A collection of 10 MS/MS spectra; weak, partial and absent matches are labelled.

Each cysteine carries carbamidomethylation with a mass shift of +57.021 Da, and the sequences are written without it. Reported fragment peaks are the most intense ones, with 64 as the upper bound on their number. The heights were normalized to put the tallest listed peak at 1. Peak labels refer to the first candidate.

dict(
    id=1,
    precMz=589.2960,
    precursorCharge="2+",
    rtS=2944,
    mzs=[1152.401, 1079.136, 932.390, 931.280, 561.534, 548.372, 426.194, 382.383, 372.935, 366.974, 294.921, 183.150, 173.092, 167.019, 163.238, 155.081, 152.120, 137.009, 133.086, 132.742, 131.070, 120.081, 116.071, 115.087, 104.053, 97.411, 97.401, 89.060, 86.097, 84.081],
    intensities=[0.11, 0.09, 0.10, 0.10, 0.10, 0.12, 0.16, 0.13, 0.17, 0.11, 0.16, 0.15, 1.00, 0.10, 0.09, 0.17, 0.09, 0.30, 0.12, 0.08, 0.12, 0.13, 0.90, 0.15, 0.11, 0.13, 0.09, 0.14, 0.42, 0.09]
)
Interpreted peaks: no assignments
Sequence: unidentified
Measured neutral mass: 1176.577 Da

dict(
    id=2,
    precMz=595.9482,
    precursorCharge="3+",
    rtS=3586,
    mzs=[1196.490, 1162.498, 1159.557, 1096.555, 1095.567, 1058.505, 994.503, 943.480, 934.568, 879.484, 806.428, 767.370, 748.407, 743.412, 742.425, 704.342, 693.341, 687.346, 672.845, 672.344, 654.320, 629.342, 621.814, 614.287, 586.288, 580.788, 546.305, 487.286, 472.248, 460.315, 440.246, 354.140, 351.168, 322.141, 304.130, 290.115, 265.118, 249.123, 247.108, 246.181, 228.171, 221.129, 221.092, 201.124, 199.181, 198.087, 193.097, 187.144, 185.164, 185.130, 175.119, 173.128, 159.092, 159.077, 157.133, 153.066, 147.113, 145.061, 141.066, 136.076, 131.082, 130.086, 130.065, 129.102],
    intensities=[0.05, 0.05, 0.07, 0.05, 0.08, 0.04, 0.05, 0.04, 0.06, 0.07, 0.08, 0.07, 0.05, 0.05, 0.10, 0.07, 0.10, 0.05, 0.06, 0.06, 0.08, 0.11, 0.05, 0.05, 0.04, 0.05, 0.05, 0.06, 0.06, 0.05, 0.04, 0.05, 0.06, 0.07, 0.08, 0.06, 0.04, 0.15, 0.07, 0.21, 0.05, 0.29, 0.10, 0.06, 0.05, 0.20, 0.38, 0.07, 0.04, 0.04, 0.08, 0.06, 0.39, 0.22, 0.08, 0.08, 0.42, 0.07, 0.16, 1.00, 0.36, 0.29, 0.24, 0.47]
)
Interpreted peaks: no assignments
Sequence: unidentified
Measured neutral mass: 1784.823 Da

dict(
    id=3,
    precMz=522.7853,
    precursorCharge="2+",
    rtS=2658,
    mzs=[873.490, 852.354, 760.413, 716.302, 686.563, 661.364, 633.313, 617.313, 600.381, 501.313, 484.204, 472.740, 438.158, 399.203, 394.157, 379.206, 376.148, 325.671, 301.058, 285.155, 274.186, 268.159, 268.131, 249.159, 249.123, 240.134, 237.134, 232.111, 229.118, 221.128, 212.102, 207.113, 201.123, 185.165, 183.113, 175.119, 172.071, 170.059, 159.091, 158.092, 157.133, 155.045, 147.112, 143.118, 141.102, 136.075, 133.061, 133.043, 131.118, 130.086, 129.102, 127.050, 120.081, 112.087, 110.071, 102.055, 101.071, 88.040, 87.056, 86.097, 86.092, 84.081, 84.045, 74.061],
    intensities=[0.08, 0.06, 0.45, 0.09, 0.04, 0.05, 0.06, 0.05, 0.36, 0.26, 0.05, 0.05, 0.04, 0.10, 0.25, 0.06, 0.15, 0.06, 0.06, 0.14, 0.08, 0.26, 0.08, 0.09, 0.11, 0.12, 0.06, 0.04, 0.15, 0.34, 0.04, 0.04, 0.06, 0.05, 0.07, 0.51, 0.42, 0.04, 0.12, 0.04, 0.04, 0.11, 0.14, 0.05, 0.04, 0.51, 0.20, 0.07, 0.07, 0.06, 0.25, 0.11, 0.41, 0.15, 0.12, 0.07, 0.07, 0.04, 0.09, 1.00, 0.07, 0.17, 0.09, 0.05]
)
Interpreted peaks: no assignments
Sequence: not identified
Measured neutral mass: 1043.556 Da

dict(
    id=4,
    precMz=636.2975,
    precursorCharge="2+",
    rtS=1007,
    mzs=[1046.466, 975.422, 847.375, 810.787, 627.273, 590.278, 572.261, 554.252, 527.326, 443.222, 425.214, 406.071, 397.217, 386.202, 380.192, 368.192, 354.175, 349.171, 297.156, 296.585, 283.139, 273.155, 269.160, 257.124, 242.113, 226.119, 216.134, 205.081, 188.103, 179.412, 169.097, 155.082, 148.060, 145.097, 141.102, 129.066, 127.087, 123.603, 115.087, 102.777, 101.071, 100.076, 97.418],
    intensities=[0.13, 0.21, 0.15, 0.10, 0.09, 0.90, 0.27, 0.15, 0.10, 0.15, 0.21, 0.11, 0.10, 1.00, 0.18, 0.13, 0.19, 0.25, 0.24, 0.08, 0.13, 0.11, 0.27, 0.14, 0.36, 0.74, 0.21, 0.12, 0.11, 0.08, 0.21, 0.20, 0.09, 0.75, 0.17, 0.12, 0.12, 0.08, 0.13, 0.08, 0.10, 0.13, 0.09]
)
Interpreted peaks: no assignments
Sequence: no reliable match
Measured neutral mass: 1270.580 Da

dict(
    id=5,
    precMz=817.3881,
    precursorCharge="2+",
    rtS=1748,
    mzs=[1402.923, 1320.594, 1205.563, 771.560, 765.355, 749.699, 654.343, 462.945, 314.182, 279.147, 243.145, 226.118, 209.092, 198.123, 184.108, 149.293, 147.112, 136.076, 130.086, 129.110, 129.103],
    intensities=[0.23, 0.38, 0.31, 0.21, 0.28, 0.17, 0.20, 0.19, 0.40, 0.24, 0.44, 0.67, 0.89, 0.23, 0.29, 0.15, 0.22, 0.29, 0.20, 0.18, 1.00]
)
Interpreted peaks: no assignments
Sequence: unidentified
Measured neutral mass: 1632.762 Da

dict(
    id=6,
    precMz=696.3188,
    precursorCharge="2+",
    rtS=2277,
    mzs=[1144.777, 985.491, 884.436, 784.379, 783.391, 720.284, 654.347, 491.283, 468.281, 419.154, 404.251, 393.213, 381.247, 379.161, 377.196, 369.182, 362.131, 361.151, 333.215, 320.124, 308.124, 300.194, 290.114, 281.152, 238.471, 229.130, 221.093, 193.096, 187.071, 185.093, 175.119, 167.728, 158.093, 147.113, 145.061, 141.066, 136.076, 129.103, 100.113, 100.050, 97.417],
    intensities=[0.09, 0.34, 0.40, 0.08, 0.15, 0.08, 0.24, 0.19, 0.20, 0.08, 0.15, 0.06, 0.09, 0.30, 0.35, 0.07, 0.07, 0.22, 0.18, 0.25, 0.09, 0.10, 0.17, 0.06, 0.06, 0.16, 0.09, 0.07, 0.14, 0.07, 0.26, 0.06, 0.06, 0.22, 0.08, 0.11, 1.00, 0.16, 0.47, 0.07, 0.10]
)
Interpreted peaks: no assignments
Sequence: no confident match
Measured neutral mass: 1390.623 Da

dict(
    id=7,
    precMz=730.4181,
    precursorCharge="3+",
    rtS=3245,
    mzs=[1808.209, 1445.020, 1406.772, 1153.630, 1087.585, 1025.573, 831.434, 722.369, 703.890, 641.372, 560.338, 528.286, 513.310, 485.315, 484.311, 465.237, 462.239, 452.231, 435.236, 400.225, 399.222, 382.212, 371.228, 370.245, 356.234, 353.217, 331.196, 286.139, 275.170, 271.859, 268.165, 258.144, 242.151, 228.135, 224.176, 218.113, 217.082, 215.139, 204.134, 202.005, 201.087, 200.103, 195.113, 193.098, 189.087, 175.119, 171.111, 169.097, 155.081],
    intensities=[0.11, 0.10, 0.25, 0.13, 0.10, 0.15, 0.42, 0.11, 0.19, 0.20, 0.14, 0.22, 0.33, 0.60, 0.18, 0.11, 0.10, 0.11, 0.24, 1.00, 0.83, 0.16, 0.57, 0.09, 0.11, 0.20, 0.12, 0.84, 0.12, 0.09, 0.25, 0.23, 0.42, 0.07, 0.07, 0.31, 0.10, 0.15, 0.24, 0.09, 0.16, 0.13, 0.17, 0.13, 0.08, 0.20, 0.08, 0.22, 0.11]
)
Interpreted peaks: no assignments
Sequence: none found
Measured neutral mass: 2188.232 Da

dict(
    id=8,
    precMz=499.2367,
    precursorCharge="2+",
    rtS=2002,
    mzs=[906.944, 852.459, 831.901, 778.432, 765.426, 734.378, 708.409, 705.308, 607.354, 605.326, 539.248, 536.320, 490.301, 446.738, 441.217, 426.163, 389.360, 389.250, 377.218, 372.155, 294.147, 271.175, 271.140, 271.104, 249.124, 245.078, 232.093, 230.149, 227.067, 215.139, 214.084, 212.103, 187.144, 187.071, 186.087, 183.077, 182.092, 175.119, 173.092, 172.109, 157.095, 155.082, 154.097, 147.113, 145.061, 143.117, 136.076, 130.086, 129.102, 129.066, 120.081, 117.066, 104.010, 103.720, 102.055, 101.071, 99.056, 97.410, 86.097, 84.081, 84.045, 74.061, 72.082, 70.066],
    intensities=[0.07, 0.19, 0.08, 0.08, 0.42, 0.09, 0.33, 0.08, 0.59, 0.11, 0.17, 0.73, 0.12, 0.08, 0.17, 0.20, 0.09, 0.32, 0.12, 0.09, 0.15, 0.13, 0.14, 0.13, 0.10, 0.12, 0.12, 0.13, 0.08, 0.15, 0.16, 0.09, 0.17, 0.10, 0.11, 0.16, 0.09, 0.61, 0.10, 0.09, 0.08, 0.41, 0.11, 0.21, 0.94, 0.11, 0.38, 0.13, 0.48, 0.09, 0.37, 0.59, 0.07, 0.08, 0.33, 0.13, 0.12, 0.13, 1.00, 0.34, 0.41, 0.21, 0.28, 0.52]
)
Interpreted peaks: no assignments
Sequence: unassigned
Measured neutral mass: 996.459 Da

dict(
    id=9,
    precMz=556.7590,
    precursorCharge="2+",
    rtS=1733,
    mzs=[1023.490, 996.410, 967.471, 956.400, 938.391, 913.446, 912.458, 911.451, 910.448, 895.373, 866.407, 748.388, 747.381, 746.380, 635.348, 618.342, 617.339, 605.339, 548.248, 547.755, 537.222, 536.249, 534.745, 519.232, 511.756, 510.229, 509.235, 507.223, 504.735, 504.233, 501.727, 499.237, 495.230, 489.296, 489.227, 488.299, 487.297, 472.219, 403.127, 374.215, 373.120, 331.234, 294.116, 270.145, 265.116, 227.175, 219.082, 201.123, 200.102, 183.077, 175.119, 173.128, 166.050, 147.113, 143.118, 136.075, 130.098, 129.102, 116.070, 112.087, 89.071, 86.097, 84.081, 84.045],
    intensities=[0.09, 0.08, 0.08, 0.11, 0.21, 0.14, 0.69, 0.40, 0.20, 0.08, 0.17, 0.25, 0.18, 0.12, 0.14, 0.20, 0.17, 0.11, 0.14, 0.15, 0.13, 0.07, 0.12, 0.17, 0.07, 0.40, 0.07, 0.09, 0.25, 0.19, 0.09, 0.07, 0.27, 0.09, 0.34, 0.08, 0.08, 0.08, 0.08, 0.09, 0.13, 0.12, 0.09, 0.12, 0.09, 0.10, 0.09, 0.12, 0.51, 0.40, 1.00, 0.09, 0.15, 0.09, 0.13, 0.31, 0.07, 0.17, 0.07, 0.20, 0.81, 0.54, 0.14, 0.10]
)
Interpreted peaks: no assignments
Sequence: no confident match
Measured neutral mass: 1111.503 Da

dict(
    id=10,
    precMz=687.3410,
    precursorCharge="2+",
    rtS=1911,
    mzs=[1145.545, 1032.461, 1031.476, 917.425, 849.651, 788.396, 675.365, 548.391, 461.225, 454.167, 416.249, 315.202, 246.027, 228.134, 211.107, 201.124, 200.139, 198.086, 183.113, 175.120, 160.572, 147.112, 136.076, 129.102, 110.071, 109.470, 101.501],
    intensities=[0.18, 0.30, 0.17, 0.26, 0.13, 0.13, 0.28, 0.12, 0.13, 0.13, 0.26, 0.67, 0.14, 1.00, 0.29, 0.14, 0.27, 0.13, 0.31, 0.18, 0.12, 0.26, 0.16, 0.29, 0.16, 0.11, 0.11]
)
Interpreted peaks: no assignments
Sequence: unknown
Measured neutral mass: 1372.667 Da

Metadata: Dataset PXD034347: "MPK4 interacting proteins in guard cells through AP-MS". Sample: Arabidopsis thaliana. Sample details: treatment: bait: anti-FLAG immunoprecipitation; extract: anti-FLAG immunoprecipitate. The digesting enzyme was trypsin. Measured on Q Exactive (HCD).